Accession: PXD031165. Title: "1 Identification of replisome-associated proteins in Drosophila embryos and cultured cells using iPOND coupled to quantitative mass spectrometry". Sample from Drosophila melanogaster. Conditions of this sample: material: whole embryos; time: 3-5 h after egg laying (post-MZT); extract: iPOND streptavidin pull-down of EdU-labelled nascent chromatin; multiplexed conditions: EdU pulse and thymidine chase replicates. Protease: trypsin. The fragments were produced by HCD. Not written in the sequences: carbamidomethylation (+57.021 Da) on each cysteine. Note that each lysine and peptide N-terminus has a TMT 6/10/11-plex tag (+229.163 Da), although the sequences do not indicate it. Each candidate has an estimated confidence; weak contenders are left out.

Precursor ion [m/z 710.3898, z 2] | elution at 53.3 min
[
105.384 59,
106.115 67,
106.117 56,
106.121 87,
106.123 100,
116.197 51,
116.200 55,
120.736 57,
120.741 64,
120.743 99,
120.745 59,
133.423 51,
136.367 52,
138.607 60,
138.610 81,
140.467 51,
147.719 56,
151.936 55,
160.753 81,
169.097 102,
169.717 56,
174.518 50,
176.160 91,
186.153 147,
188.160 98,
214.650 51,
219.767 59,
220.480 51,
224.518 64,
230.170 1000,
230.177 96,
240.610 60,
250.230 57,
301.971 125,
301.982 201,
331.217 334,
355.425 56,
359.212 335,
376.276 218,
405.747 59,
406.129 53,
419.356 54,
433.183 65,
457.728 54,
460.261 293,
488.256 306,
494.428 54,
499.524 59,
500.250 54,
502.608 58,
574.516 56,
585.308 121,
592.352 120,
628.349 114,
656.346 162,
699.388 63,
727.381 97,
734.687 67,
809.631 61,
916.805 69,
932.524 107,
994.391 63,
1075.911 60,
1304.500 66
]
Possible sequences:
  EEPAATSEK, probability 99%
Mods: only the fixed ones
Chemical formula: C55[13C]8H104N12[15N]2O22
Intensity explained: 48%
Bond coverage: 7 of 8
Order not fixed by the main ion series: S7-E8
Fragment ions: 230.17 (cleaved tag); 331.22 (a1); 359.21 (b1); 376.28 (y1); 460.26 (a2); 488.26 (b2); 585.31 (b3); 592.35 (y3); 628.35 (a4); 656.35 (b4); 699.39 (a5); 727.38 (b5); 932.52 (y7)